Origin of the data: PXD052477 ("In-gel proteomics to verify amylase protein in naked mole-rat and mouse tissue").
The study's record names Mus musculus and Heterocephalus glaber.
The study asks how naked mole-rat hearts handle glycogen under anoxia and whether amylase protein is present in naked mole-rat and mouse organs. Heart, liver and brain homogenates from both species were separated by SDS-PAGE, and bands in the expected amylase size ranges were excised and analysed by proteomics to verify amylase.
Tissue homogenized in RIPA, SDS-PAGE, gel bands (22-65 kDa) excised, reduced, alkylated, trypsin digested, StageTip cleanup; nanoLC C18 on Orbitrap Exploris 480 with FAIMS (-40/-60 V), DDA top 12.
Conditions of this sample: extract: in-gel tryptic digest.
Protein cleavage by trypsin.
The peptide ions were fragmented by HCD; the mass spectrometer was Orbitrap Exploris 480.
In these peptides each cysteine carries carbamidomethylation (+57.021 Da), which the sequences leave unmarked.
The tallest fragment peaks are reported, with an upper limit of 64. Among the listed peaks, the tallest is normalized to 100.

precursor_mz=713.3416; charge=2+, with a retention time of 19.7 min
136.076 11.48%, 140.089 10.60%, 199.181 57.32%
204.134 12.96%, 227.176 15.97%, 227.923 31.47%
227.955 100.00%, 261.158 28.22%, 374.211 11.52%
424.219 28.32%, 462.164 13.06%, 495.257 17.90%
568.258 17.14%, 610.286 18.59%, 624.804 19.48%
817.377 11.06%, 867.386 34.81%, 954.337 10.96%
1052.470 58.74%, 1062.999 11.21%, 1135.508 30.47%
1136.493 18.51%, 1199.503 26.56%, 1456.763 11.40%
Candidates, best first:
  IIM(ox)GQEQDAYGGK (prob. 0.99)
PTMs: oxidation on M3
Formula: C60H96N16O22S
Theoretical neutral mass: 1424.6606 Da
Precursor mass error: +5.7 ppm
Backbone bonds with an ion: 8 of 12
Protein: Pentraxin family member (Apcs, G5BWM2)
Organism: Heterocephalus glaber
Measured neutral mass: 1424.669 Da
Ion assignments:
| m/z | ion |
|---|---|
| 204.134 | y2 |
| 261.158 | y3 |
| 424.219 | y4 |
| 495.257 | y5 |
| 610.286 | y6 |
| 867.386 | y8 |
| 1052.470 | y10 |
| 1199.503 | y11 |
| 227.176 | b2 |
| 374.211 | b3 |
| 1135.508 | y11-CH4SO |
| 199.181 | a2 |
| 462.164 | internal-M(ox)GQE |
| 136.076 | imm. Y |